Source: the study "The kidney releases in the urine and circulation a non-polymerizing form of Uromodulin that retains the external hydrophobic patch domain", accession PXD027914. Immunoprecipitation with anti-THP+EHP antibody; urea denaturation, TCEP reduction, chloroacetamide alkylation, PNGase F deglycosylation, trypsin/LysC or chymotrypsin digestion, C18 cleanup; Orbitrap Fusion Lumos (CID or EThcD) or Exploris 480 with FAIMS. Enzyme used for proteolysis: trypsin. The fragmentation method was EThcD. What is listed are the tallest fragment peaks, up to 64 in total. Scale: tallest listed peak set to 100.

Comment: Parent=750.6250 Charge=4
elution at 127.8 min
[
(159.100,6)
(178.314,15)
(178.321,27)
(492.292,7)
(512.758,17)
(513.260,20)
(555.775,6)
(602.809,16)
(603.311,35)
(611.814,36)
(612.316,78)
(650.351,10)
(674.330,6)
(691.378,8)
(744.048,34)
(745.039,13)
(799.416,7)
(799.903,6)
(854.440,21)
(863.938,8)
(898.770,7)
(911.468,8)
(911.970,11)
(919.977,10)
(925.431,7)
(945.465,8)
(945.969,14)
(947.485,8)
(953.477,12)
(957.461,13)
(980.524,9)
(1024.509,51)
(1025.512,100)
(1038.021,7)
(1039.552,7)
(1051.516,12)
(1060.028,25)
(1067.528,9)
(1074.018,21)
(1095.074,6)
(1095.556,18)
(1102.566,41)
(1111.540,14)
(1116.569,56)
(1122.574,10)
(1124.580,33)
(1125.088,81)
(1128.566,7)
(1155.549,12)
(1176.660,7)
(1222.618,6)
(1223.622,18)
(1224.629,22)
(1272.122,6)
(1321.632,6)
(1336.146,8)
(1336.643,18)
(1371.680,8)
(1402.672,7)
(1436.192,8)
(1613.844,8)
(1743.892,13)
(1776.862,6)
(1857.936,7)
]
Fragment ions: 854.44 y8 | 799.90 y15(2+) | 953.48 y18(2+) +HLG | 674.33 y19(3+) +D | 945.47 z18(2+) | 1074.02 z21(2+) +AAD | 1155.55 z22(2+) +Y | 1321.63 z25(2+) +GQF | 691.38 c6 | 1111.54 c10 | 925.43 c17(2+) | 1025.51 c19(2+) +TV | 1336.15 c24(2+) | 1371.68 c25(2+) +A | 957.46 c27(3+) +AG | 1038.02 y20-17(2+) | 945.97 z18(2+) M+1 | 1336.64 c24(2+) M+1
Possible peptides: {"IDIGQFYAADHLGSVMNTVLEHLEAAGK": 0.90}
Modifications: none | Elemental formula: C133H207N35O42S | Monoisotopic mass: 2998.4859 Da | Intensity explained: 25% | Backbone bonds with an ion: 12 of 27 | Residues the ladder does not order: I1-I3, G4-F6, H11-G13, S14-N17, T18-V19, E21-E24, A26-G27